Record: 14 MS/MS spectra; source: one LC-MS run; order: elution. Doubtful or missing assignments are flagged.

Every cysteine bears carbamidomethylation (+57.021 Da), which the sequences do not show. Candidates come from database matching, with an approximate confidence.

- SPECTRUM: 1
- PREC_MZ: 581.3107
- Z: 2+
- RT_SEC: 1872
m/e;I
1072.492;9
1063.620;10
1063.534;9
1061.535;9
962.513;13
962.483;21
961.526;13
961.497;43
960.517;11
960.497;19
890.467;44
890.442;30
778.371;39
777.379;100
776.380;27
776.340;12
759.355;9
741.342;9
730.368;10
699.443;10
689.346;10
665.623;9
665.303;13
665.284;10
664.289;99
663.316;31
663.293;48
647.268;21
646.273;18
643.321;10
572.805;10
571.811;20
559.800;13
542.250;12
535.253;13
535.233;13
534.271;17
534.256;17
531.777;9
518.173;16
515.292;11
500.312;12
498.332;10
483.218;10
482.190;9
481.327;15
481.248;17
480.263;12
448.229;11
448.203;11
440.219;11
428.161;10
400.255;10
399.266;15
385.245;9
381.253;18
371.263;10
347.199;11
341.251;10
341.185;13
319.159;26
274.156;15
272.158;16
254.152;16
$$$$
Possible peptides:
  VTALIESEN(+0.98)GK (prob. 95%)
Matched intensity: 28%
Peak assignments: y(3) +N(+0.98)GK = 319.159 | y(4) +E = 448.203 | y(5) +S = 535.233 | y(6) +E = 664.289 | y(8) +LI = 890.442 | y(9) +A = 961.497 | y(9)^2 = 481.248 | y(10)^2 +T = 531.777 | b(3) +VTA = 272.158 | b(4) +L = 385.245 | b(5) +I = 498.332 | y(6)-H2O = 646.273 | y(7)-H2O = 759.355 | b(3)-H2O = 254.152

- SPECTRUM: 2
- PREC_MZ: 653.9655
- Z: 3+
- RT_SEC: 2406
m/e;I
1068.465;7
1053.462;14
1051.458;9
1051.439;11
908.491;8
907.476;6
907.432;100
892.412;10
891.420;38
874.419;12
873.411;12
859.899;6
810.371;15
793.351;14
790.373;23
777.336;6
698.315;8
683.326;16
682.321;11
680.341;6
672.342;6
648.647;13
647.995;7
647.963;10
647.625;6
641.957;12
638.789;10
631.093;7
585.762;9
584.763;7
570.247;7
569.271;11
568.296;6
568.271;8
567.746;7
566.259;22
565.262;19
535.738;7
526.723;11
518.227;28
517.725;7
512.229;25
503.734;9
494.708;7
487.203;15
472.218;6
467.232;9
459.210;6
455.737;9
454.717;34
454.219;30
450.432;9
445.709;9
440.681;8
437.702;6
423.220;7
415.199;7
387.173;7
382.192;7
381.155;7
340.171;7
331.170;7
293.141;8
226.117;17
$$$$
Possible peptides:
  GPHLCPQTCPQNTEYR with an M+2 precursor (prob. 99%)
Matched intensity: 59%
Peak assignments: y(3) +EYR = 467.232 | y(4) +T = 568.271 | y(5) +N = 682.321 | y(6) +Q = 810.371 | y(7) +P = 907.432 | y(7)^2 = 454.219 | y(9)^2 +TC = 584.763 | y(12)^2 +CPQ = 777.336 | b(5) = 565.262 | b(7) +PQ = 790.373 | b(8) +T = 891.420 | b(9) +C = 1051.439 | b(11)^2 +PQ = 638.789 | y(6)-NH3 = 793.351 | y(7)-NH3^2 = 445.709 | b(7)-NH3^2 = 387.173 | b(8)-H2O = 873.411 | b(8)-NH3^2 = 437.702 | b(9)-NH3^2 = 517.725 | parent-NH3^3 = 647.625 | int CPQT = 487.203 | y(7)^2 isotope = 454.717 | b(9)-NH3^2 isotope = 518.227 | y(4) isotope = 569.271 | parent-NH3^3 isotope = 647.963 | y(5) isotope = 683.326 | b(8)-H2O isotope = 874.419

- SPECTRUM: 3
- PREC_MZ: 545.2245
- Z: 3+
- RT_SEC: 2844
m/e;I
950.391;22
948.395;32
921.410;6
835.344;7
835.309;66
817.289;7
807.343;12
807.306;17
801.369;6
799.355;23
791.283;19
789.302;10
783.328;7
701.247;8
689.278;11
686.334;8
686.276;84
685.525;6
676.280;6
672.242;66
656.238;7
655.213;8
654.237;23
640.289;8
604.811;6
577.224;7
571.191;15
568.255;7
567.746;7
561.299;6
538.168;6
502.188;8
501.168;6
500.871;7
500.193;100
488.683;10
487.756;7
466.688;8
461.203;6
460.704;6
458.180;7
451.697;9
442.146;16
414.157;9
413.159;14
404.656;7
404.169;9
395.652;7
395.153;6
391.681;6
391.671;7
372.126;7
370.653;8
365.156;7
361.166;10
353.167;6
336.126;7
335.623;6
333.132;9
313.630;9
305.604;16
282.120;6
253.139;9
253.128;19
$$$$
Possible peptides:
  CSGHETYLWSCPH (prob. 99%)
Matched intensity: 57% | Specificity: one end was not made by the enzyme
Peak assignments: y(2) +PH = 253.128 | y(3) +C = 413.159 | y(4) +S = 500.193 | y(5) +W = 686.276 | y(6) +L = 799.355 | b(4) = 442.146 | b(5) +E = 571.191 | b(6) +T = 672.242 | b(7) +Y = 835.309 | b(8) +L = 948.395 | b(9)^2 +W = 567.746 | y(3)-H2O = 395.153 | b(6)-H2O = 654.237 | b(7)-H2O = 817.289 | a(4) = 414.157 | a(7) = 807.306 | int SGH = 282.120

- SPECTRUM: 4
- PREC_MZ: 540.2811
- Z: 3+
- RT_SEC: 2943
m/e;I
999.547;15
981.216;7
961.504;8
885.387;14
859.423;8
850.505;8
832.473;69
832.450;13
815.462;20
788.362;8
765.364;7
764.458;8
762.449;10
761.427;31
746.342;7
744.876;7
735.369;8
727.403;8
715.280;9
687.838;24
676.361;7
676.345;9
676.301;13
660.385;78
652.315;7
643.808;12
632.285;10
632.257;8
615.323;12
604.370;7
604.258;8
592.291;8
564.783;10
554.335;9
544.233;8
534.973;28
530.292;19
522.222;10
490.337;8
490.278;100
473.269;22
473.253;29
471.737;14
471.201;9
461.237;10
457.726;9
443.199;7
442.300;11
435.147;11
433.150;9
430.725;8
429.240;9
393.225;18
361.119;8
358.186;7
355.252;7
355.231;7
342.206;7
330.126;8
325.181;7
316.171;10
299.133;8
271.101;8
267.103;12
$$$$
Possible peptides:
  LLAGSCGQATGLPAFR (prob. 90%)
Matched intensity: 43% | Specificity: one end was not made by the enzyme
Peak assignments: y(3) +AFR = 393.225 | y(4) +P = 490.278 | y(6) +GL = 660.385 | y(7) +T = 761.427 | y(8) +A = 832.473 | b(4) = 355.231 | y(4)-NH3 = 473.253 | y(10)-H2O = 999.547 | y(13)-H2O^2 = 652.315 | y(14)-H2O^2 = 687.838 | y(15)-NH3^2 = 744.876 | int SCGQ = 433.150

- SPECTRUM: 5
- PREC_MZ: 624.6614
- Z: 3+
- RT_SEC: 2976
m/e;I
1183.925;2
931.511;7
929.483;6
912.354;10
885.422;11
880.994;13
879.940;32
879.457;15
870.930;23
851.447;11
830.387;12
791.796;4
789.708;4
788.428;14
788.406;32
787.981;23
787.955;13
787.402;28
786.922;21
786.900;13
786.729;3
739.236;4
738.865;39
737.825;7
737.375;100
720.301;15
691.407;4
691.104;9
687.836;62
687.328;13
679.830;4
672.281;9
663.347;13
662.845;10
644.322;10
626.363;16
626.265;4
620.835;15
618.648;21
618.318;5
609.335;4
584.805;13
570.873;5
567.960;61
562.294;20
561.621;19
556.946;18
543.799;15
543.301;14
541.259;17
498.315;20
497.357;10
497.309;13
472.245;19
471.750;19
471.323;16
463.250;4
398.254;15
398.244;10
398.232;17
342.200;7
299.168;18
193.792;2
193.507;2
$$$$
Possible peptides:
  LGQVVECRPEVGLVCR with an M+1 precursor (prob. 99%)
Matched intensity: 41%
Peak assignments: y(8) = 929.483 | y(9)^2 +R = 543.301 | y(11)^2 +EC = 687.836 | y(12)^2 +V = 737.375 | y(13)^2 +V = 786.900 | y(15)^2 +GQ = 879.457 | b(3) +LGQ = 299.168 | b(4) +V = 398.244 | b(5) +V = 497.309 | b(6) +E = 626.363 | b(8)^2 +CR = 471.750 | b(10)^2 +PE = 584.805 | b(12)^2 +VG = 662.845 | y(15)-NH3^2 = 870.930 | b(6)-NH3 = 609.335 | parent-H2O^3 = 618.318 | parent-NH3^3 = 618.648 | y(9)^2 isotope = 543.799 | b(12)^2 isotope = 663.347 | y(13)^2 isotope = 787.402

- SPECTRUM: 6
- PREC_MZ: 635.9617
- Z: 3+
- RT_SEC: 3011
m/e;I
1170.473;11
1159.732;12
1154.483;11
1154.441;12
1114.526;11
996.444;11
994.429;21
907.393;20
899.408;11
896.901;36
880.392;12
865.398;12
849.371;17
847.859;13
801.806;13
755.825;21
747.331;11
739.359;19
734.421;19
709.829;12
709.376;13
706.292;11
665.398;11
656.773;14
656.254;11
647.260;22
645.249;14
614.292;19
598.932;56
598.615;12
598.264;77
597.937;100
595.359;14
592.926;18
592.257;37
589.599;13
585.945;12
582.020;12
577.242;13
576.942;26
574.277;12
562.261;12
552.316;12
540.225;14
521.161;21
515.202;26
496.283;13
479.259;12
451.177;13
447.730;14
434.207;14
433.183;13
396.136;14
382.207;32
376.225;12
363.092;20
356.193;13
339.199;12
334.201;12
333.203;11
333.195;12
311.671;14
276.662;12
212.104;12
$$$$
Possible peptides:
  LPGGAVVASCSDM(+15.99)SSHWK with an M+1 precursor (prob. 40%)
Peak assignments: y(2) +WK = 333.195 | y(11)^2 = 656.254 | y(16)^2 = 847.859 | b(8) = 665.398 | b(12) = 1114.526 | y(11)-H2O^2 = 647.260 | b(9)-H2O = 734.421 | parent-CH4SO^3 = 614.292

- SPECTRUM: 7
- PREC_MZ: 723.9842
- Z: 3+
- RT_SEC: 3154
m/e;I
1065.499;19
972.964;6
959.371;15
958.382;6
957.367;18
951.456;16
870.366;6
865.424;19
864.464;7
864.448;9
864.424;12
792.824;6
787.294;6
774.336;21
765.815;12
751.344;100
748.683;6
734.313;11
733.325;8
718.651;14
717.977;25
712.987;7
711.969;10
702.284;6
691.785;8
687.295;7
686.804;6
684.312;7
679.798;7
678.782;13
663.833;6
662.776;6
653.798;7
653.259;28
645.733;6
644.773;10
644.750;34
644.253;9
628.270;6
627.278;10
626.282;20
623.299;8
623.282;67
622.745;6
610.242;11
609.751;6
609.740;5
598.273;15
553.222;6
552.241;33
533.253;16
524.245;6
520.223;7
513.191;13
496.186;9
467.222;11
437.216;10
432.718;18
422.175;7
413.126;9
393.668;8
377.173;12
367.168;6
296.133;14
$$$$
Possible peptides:
  GHTCGLCGNFNSIQADDFR with an M+1 precursor (prob. 99%)
Matched intensity: 64%
Peak assignments: y(3) +DFR = 437.216 | y(4) +D = 552.241 | y(5) +A = 623.282 | y(6) +Q = 751.344 | y(7) +I = 864.424 | y(7)^2 = 432.718 | y(8) +S = 951.456 | y(9) +N = 1065.499 | y(9)^2 = 533.253 | b(3) +GHT = 296.133 | b(5) +CG = 513.191 | b(6) +L = 626.282 | b(9) +CGN = 957.367 | b(11)^2 +FN = 609.740 | b(12)^2 +S = 653.259 | y(6)-H2O = 733.325 | y(6)-NH3 = 734.313 | y(6)-H2O^2 = 367.168 | y(8)-H2O^2 = 467.222 | y(9)-H2O^2 = 524.245 | y(10)-NH3^2 = 598.273 | b(12)-H2O^2 = 644.253 | b(12)-NH3^2 = 644.750 | parent-NH3^3 = 717.977 | b(11)^2 isotope = 610.242 | y(7) isotope = 865.424

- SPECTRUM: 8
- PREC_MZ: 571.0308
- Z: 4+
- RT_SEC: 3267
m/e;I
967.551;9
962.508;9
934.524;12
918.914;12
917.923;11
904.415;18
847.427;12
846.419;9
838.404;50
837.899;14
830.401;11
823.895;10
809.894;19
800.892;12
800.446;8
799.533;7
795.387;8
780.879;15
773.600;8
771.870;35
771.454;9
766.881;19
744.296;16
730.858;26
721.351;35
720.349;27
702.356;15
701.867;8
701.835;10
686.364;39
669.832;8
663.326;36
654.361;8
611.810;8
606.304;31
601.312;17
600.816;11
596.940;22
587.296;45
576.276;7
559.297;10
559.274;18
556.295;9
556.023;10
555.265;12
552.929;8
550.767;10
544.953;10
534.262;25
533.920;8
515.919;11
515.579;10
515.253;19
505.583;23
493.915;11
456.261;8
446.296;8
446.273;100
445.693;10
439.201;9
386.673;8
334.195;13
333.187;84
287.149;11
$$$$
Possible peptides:
  FRPGEVIYHTSDGTGGCISAR with an M+1 precursor (prob. 99%)
Matched intensity: 53%
Peak assignments: y(3) +SAR = 333.187 | y(4) +I = 446.273 | y(5) +C = 606.304 | y(6) +G = 663.326 | y(7) +G = 720.349 | b(5) = 587.296 | b(6) +V = 686.364 | b(8) +IY = 962.508 | b(10)^2 +HT = 600.816 | b(12)^2 +SD = 701.835 | b(14)^2 +GT = 780.879 | b(16)^2 +GG = 837.899 | b(17)^2 +C = 917.923 | y(16)-H2O^2 = 838.404 | b(2)-NH3 = 287.149 | b(13)-H2O^2 = 721.351 | b(14)-H2O^2 = 771.870 | a(5) = 559.297 | a(8) = 934.524 | b(10)^2 isotope = 601.312

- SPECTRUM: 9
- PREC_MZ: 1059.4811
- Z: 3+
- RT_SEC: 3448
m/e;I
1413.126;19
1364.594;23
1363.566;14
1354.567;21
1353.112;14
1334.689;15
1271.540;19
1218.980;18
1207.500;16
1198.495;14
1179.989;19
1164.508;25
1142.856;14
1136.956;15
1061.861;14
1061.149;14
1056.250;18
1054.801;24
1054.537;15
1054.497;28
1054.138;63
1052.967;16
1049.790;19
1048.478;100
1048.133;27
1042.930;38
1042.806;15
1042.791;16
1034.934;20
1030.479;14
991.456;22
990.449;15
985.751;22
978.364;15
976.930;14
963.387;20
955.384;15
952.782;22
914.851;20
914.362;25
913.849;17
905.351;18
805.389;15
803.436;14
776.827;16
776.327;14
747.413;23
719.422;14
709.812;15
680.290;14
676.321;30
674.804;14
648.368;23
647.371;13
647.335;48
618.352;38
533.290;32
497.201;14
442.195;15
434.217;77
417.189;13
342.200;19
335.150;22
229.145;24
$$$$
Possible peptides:
  VEVLYRGSWGTVCDDSWDTNDANVVCR with an M+3 precursor (prob. 70%)
Peak assignments: y(2) +CR = 335.150 | y(3) +V = 434.217 | y(4) +V = 533.290 | y(5) +N = 647.335 | y(9) = 1048.478 | y(13)^2 = 776.327 | y(15)^2 +CD = 913.849 | y(16)^2 +V = 963.387 | y(21)^2 = 1207.500 | y(3)-NH3 = 417.189 | y(9)-H2O = 1030.479 | y(12)-H2O^2 = 709.812 | y(15)-NH3^2 = 905.351 | y(21)-H2O^2 = 1198.495 | int EVL = 342.200 | y(13)^2 isotope = 776.827

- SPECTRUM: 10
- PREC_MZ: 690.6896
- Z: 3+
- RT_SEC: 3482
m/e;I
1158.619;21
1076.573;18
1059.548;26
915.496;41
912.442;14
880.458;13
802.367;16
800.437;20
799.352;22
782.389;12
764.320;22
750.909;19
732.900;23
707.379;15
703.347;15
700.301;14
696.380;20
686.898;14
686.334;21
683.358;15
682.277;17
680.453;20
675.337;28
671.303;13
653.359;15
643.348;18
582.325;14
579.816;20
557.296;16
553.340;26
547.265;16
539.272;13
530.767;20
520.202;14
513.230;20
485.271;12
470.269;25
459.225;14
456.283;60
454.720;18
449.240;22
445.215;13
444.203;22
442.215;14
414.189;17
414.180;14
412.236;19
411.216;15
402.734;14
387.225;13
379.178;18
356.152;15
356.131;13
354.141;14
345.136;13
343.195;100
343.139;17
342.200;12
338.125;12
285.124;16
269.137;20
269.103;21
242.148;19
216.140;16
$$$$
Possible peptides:
  TIQLPFSQSGVLVEQSSSY (prob. 90%)
Matched intensity: 27% | Specificity: one end was not made by the enzyme
Peak assignments: y(3) +SSY = 356.152 | y(7) = 799.352 | y(8) +L = 912.442 | b(3) +TIQ = 343.195 | b(4) +L = 456.283 | b(5) +P = 553.340 | b(8) +FSQ = 915.496 | b(10) +SG = 1059.548 | b(11) +V = 1158.619 | y(6)-H2O = 682.277

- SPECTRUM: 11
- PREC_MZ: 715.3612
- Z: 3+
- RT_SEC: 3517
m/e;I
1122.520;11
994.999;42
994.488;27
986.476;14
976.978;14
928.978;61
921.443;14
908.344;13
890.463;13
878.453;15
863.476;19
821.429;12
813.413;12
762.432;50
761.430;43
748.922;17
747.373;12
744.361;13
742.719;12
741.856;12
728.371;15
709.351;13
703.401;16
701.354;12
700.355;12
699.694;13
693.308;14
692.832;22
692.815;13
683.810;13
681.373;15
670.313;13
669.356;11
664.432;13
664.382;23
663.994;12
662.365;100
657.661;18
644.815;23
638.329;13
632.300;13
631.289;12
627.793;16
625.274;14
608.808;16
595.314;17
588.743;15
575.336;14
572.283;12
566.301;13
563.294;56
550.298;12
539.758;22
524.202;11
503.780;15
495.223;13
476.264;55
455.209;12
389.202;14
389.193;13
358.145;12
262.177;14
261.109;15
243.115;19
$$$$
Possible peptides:
  GVMTNQIIFNNEVVSPGFR, carrying a sodium ion in place of a proton (+21.982 Da) at an undetermined site (prob. 90%)
Organism: Sus scrofa
Peak assignments: y(4) = 476.264 | y(5) +S = 563.294 | y(6) +V = 662.365 | y(7) +V = 761.430 | y(14)^2 = 821.429 | y(15)^2 +N = 878.453 | y(16)^2 +T = 928.978 | y(17)^2 +M = 994.488 | b(4) = 389.193 | b(6) +NQ = 631.289 | b(7) +I = 744.361 | y(10)-H2O = 1122.520 | parent-H2O^3 = 709.351

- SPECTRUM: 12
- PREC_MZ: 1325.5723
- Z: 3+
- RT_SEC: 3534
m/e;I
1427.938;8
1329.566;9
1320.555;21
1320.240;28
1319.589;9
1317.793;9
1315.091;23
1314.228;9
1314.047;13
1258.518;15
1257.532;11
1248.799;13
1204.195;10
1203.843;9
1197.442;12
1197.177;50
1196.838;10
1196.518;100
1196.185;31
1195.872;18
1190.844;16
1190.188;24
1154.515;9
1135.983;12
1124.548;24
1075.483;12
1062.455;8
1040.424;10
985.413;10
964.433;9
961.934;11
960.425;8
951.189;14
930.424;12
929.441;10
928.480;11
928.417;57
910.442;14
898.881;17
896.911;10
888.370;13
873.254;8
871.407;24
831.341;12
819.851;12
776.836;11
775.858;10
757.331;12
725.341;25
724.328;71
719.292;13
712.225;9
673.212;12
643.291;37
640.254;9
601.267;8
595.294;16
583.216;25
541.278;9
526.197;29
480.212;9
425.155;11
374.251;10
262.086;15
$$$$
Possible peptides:
  CEVPGGPQSDTFAISCETQICSTYCPVGFEYQER with an M+2 precursor (prob. 25%)
  CEVPGGPESDTFAISCETQICSTYCPVGFEYQER with an M+1 precursor (prob. 25%)
Peak assignments for the leading candidate: y(4) = 595.294 | y(5) +E = 724.328 | y(6) +F = 871.407 | y(7) +G = 928.417 | y(9) +PV = 1124.548 | y(20)^2 = 1257.532 | y(21)^2 +I = 1314.047 | b(12)-NH3 = 1258.518 | b(13)-NH3 = 1329.566 | a(2) = 262.086 | int TYC = 425.155

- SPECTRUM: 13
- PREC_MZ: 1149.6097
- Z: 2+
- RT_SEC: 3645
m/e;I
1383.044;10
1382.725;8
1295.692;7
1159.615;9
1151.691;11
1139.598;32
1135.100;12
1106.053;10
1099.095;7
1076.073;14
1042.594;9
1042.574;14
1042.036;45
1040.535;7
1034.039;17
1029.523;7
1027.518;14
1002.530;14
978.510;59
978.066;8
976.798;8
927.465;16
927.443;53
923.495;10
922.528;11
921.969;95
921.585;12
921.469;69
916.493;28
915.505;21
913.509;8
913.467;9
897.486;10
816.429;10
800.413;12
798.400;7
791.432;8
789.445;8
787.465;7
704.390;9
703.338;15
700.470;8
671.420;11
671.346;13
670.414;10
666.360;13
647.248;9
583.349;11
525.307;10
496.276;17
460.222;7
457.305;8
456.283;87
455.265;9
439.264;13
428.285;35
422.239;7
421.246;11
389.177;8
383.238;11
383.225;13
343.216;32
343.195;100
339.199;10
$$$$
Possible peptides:
  TIQLPFSQSGVLVEQSSSYVK with an M+1 precursor (prob. 90%)
Matched intensity: 52%
Peak assignments: y(4) = 496.276 | y(7) +QSS = 798.400 | y(8) +E = 927.443 | y(10) +LV = 1139.598 | y(12) +GV = 1295.692 | y(13) +S = 1382.725 | y(17)^2 = 921.469 | y(19)^2 +QL = 1042.036 | b(3) +TIQ = 343.195 | b(4) +L = 456.283 | b(8) = 915.505 | b(9) +S = 1002.530 | b(4)-NH3 = 439.264 | b(8)-H2O = 897.486 | a(4) = 428.285 | int PFSQ = 460.222 | y(17)^2 isotope = 921.969

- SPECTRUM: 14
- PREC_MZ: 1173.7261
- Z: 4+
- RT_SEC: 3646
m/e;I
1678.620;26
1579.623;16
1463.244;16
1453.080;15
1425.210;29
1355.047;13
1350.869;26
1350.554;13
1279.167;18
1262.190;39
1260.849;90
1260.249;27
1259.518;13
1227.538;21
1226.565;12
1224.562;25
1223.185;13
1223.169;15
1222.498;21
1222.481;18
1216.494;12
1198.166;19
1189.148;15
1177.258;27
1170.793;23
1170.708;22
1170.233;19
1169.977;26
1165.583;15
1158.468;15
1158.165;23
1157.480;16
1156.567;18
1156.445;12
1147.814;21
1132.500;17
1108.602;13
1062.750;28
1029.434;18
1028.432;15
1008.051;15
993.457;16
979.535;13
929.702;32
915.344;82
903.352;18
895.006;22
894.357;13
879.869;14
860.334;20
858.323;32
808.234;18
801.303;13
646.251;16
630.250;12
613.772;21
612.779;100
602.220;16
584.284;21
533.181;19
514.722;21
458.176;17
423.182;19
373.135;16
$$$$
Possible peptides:
  NEELCPLSCPPHSHYEECSYGCPMSCGDLPVLGGCGYNCK with an M+1 precursor (prob. 90%)
Matched intensity: 32%
Peak assignments: y(6) = 801.303 | y(7) +G = 858.323 | y(8) +G = 915.344 | y(8)^2 = 458.176 | y(9) +L = 1028.432 | y(9)^2 = 514.722 | y(11)^2 +PV = 612.779 | y(33)^3 = 1279.167 | b(3) +NEE = 373.135 | b(5) +LC = 646.251 | b(25)^3 = 1008.051 | b(29)^3 = 1156.445 | b(32)^3 +PVL = 1259.518 | b(35)^3 +GGC = 1350.869 | int PMSCG = 533.181 | int PVLGGC = 584.284 | y(9) isotope = 1029.434

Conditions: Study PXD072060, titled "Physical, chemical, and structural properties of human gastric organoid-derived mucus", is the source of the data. The study's record names Homo sapiens and Sus scrofa domesticus. Proteins were digested with trypsin. Acquisition instrument: Bruker Daltonics timsTOF series.